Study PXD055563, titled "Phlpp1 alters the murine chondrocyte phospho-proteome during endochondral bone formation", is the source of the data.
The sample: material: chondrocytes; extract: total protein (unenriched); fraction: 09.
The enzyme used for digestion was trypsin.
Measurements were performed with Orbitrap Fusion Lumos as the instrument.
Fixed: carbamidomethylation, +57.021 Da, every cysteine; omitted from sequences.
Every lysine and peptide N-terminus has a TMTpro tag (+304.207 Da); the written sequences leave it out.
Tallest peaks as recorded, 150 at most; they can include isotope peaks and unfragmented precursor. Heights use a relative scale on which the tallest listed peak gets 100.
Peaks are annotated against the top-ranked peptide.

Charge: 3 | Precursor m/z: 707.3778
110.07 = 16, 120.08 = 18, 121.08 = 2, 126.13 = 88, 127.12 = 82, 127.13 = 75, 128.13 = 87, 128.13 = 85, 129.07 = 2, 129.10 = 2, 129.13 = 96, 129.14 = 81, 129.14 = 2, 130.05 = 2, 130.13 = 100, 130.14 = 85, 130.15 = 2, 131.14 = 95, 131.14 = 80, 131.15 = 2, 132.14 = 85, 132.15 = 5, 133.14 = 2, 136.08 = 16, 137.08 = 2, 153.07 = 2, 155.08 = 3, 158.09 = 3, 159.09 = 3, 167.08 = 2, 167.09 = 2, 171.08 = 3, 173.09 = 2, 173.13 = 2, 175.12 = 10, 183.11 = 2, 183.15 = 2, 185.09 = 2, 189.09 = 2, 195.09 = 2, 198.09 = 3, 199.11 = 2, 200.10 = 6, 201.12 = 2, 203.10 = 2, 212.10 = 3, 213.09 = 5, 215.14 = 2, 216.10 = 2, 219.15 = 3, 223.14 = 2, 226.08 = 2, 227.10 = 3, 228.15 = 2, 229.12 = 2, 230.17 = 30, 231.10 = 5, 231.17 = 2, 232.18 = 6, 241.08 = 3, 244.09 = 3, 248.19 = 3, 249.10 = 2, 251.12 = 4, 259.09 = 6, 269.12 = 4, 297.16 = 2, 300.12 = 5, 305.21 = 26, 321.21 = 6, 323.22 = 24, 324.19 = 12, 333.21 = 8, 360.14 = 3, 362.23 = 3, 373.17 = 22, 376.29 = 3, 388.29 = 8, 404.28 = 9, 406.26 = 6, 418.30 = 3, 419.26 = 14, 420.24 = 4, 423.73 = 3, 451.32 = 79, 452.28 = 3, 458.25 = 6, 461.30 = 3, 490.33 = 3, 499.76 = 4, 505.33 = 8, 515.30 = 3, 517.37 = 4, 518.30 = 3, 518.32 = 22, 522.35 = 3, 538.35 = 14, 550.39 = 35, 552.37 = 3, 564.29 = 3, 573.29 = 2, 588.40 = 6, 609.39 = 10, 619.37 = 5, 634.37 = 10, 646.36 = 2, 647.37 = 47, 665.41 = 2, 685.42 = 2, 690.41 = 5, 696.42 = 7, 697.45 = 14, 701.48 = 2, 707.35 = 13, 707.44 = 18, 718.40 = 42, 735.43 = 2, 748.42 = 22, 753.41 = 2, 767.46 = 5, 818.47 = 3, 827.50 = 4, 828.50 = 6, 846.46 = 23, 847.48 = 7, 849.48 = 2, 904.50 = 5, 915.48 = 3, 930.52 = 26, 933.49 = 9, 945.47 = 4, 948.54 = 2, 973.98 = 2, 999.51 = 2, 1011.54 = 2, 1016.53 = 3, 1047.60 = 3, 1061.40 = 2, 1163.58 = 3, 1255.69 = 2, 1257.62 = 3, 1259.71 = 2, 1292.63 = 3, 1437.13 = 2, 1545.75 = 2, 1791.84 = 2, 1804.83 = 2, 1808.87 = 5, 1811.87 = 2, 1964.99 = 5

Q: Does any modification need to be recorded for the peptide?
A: The answer is no.

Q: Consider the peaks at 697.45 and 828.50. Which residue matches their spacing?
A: They sit 131.05 apart, and that matches methionine (M) (residue mass 131.04).

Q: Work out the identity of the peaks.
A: 120.08 (Imm-F); 121.08 (Imm-F iso1); 126.13 (reporter ion); 127.12 (reporter ion); 127.13 (reporter ion); 128.13 (reporter ion); 128.13 (reporter ion); 129.13 (reporter ion); 129.14 (reporter ion); 129.14 (reporter ion); 130.13 (reporter ion); 130.14 (reporter ion); 130.15 (reporter ion); 131.14 (reporter ion); 131.14 (reporter ion); 131.15 (reporter ion); 132.14 (reporter ion); 132.15 (reporter ion); 133.14 (reporter ion); 305.21 (cleaved tag); 360.14 (int(TEE)); 419.26 (b1+); 451.32 (y1+); 490.33 (a2+); 518.32 (b2+); 550.39 (y2+); 619.37 (a3+); 647.37 (b3+); 690.41 (a4+); 697.45 (y3+); 718.40 (b4+); 818.47 (a5+); 828.50 (y4+); 846.46 (b5+); 915.48 (b6-H2O+); 933.49 (b6+); 1016.53 (b7-H2O+); 1163.58 (b8+); 1292.63 (b9+)

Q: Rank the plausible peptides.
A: NVEAQSTEEMFVK
Posterior probability: 99%